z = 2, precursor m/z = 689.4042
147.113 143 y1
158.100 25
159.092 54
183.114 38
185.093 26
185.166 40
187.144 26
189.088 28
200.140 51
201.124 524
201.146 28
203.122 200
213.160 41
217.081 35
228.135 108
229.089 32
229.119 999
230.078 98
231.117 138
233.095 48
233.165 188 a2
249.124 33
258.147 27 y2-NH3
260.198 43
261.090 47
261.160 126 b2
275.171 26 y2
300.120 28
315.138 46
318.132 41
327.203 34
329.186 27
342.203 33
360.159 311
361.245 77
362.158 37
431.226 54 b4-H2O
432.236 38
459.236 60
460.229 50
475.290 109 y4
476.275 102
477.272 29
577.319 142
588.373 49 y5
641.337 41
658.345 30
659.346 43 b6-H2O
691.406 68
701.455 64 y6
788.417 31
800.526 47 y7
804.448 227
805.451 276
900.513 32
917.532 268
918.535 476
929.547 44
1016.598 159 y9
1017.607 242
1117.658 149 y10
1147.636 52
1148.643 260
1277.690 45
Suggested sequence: IFTSEVLISLQK
Match probability: 99%
Other candidates: nothing close
PTMs: none
Chemical formula: C64H108N14O19
Cleavages seen: 8 of 11
Order not shown by the fragments: I1-F2, S4-E5, S9-L10
Further peaks fit a co-eluting peptide: VEMVINITDTLK [z=2] - b2 229.12, y2 260.20, b3 360.16, y3 361.25, y4 476.28, y5 577.32, y7 804.45, y8 917.53, y10 1147.64

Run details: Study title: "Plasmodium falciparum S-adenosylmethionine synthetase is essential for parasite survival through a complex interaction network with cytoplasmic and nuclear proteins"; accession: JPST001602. The digestion used trypsin. The fragmentation method was HCD.